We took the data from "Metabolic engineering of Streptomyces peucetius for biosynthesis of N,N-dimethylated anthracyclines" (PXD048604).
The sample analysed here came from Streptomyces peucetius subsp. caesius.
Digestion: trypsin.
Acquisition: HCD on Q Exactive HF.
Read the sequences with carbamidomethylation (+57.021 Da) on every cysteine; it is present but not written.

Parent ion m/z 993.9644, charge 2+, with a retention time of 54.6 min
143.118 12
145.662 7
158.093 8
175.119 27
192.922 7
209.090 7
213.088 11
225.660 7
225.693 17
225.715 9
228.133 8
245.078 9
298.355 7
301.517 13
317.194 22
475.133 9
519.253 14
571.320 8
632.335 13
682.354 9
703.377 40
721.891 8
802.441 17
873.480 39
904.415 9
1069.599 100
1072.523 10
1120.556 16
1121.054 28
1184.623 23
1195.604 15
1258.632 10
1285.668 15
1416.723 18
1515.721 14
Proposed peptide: GAVDEDDTDPVAVALSDAAR
Confidence: confident
Mods: none | Elemental formula: C81H131N23O35 | Calculated monoisotopic mass: 1985.9178 Da | Precursor mass error: -1.8 ppm | Backbone bonds with an ion: 12 of 19 | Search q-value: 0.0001 | Protein: Presqualene diphosphate synthase HpnD (hpnD, A0ABY6IFH0) | Precursor neutral mass: 1985.914 Da
Ions assigned:
y1	175.119
y3	317.194
y5	519.253
y6	632.335
y7	703.377
y8	802.441
y9	873.480
y11	1069.599
y12	1184.623
y13	1285.668
y15	1515.721
b3	228.133
y1-17	158.093
DP internal	213.088
DE internal	245.078
DEDD internal	475.133